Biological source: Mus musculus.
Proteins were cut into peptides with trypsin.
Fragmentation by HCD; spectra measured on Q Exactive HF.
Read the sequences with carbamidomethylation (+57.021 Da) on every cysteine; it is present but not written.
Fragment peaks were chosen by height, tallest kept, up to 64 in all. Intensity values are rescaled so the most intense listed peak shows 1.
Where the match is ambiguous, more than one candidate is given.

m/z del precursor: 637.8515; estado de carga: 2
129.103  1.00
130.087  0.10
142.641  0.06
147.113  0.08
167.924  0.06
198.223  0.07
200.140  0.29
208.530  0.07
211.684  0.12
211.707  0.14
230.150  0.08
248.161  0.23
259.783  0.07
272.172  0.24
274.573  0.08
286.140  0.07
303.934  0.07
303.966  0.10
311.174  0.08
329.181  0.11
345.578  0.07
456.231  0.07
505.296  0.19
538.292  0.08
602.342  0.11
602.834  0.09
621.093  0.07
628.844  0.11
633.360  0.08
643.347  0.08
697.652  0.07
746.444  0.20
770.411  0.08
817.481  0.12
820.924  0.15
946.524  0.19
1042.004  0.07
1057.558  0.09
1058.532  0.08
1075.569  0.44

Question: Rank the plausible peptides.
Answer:
1. AKEEALQKETK 0.99

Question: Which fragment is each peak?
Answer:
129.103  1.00 [y1-H2O+]
130.087  0.10 [y1-NH3+]
142.641  0.06 [unassigned]
147.113  0.08 [y1+]
167.924  0.06 [unassigned]
198.223  0.07 [unassigned]
200.140  0.29 [b2+]
208.530  0.07 [unassigned]
211.684  0.12 [unassigned]
211.707  0.14 [unassigned]
230.150  0.08 [y2-H2O+]
248.161  0.23 [y2+]
259.783  0.07 [unassigned]
272.172  0.24 [unassigned]
274.573  0.08 [unassigned]
286.140  0.07 [unassigned]
303.934  0.07 [unassigned]
303.966  0.10 [unassigned]
311.174  0.08 [b3-H2O+]
329.181  0.11 [b3+]
345.578  0.07 [unassigned]
456.231  0.07 [unassigned]
505.296  0.19 [y4+]
538.292  0.08 [y9++]
602.342  0.11 [y10++]
602.834  0.09 [unassigned]
621.093  0.07 [unassigned]
628.844  0.11 [prec-H2O++]
633.360  0.08 [y5+]
643.347  0.08 [unassigned]
697.652  0.07 [unassigned]
746.444  0.20 [y6+]
770.411  0.08 [b7+]
817.481  0.12 [y7+]
820.924  0.15 [unassigned]
946.524  0.19 [y8+]
1042.004  0.07 [unassigned]
1057.558  0.09 [y9-H2O+]
1058.532  0.08 [y9-NH3+]
1075.569  0.44 [y9+]